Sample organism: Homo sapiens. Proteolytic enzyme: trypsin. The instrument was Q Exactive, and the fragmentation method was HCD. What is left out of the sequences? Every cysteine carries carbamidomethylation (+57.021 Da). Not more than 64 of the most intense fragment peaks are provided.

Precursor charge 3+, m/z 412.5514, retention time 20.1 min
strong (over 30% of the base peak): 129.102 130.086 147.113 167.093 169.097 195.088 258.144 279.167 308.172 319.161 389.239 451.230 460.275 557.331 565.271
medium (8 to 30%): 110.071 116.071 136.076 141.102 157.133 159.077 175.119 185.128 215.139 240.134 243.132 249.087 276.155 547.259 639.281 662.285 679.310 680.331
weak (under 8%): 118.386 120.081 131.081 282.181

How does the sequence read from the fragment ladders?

Since the precursor at m/z 412.5514 has charge 3+, its neutral mass is 1234.632 Da.

y-ion series, C-terminus onward, starting at 19.018 (water plus a proton):
y1 147.113: +128.095 = K
y2 276.155: +129.042 = E
y3 389.239: +113.084 = L/I
y4 460.275: +71.036 = A
y5 557.331: +97.056 = P
Final y -> MH+: 678.31 = unidentified residues

b ions read from the N-terminal end; the starting point is a proton (1.007):
b2 195.088: +194.081 = a mass that would fit G + H
b3 308.172: +113.084 = L/I
b4 451.230: +143.058 = E(+14.02)
b5 565.271: +114.041 = N
b6 679.310: +114.039 = N

The steps fix <gap 194.081>LE[Methyl]NNPALEK, where a mass stands for residues that they leave open. Each L may be isoleucine.

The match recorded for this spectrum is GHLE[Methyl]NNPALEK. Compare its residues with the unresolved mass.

GH weighs 194.080, for the gap of 194.081.
Total: 1234.631 Da calculated, 1234.632 Da from the precursor.

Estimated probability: 90%
Ion assignments: 195.088 -> b2, 308.172 -> b3, 557.331 -> y5, 279.167 -> y5^2, 129.102 -> y1-H2O, 147.113 -> y1, 460.275 -> y4, 169.097 -> PA internal, 389.239 -> y3, 130.086 -> y1-NH3, 258.144 -> y2-H2O, 565.271 -> b5, 167.093 -> a2, 451.230 -> b4, 276.155 -> y2, 157.133 -> AL-CO internal, 185.128 -> AL internal, 141.102 -> PA-CO internal, 110.071 -> Imm-H, 215.139 -> LE-CO internal, 662.285 -> b6-NH3, 679.310 -> b6, 547.259 -> b5-H2O, 243.132 -> LE internal, 282.181 -> PAL internal